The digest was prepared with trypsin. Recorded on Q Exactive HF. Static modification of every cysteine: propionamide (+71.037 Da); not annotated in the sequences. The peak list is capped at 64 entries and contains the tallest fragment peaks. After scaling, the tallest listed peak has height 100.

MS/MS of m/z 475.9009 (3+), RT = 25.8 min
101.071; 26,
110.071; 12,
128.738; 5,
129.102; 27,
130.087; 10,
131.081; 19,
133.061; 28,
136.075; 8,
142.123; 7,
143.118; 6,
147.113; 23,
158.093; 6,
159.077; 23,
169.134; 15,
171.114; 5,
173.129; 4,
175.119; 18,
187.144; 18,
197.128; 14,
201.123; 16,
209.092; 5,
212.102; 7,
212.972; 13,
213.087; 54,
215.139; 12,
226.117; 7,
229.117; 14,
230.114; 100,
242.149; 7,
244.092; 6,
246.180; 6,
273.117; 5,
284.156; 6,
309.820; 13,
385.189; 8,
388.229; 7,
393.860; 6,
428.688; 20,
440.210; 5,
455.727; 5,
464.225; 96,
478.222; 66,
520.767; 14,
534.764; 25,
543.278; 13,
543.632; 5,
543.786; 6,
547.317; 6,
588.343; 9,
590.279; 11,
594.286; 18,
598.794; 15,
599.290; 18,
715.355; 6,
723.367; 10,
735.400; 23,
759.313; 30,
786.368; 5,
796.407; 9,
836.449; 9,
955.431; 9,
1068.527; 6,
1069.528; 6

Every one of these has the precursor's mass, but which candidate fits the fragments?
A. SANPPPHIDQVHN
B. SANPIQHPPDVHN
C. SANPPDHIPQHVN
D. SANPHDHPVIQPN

The answer is SANPHDHPVIQPN, option D.

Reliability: 0.99
Annotated peaks: 101.071: imm. Q | 110.071: imm. H | 131.081: a2 | 133.061: y1 | 159.077: b2 | 169.134: internal PV-CO | 197.128: internal PV | 212.102: y2-H2O | 213.087: y2-NH3 | 226.117: internal QP | 230.114: y2 | 242.149: internal IQ | 273.117: b3 | 428.688: b8++ | 478.222: b9++ | 534.764: b10++ | 590.279: b11-NH3++ | 598.794: b11++ | 759.313: b7 | 955.431: b9 | 1068.527: b10 | 1069.528: b10 13C